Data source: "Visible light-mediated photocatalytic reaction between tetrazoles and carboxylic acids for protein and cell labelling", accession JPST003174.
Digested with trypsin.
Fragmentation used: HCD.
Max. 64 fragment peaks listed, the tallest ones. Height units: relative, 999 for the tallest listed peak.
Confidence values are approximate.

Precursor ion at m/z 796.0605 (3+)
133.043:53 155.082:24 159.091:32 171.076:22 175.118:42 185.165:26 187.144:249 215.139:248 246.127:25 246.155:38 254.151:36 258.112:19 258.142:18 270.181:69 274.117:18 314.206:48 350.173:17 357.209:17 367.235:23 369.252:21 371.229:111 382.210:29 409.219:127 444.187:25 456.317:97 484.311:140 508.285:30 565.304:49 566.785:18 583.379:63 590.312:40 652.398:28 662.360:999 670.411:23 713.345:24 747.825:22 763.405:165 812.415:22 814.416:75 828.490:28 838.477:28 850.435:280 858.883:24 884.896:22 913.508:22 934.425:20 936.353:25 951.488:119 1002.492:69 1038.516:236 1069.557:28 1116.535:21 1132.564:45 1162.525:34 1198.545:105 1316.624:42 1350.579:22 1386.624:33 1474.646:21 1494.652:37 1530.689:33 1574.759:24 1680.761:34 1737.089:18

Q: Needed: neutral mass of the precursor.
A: It is 2385.160 Da, since (m/z − 1.00728) × 3 gives that value.

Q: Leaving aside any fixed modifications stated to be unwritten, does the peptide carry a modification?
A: Yes, record carbamidomethylation on C13.

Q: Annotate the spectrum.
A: y(1) (175.118), y(2) (246.155), y(3) (409.219), y(4) (508.285), y(5) (565.304), y(6) (662.360), y(7) (763.405), y(7)++ (382.210), y(8) (850.435), y(9) (951.488), y(10) (1038.516), y(11) (1198.545), y(13) (1386.624), y(15) (1530.689), y(16)++ (858.883), b(2) (215.139), b(3) (314.206), b(4) (371.229), b(5) (484.311), b(6) (583.379), b(7) (670.411), b(9) (913.508), b(7)-H2O (652.398), b(8)-H2O (838.477), b(11)-H2O (1069.557), a(2) (187.144), a(5) (456.317), int. PG (155.082), int. PGV (254.151), int. LVG (270.181), int. SW (274.117), int. GIVS (357.209), immonium C(cam) (133.043), immonium W (159.091)

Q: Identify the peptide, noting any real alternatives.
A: TLVGIVSWGSSTC[Carbamidomethyl]STSTPGVYAR 0.99

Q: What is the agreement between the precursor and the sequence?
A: Computed m/z 796.0618, giving -1.6 ppm error.

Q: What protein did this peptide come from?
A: Chymotrypsinogen A (P00766, Bos taurus), residues 208 to 230 (not unique: other genes encoding it, 2).

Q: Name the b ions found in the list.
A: b2, b3, b4, b5, b6, b7 and b9.

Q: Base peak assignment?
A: m/z 662.360: y(6), the last 6 residues (PGVYAR), charge 1+.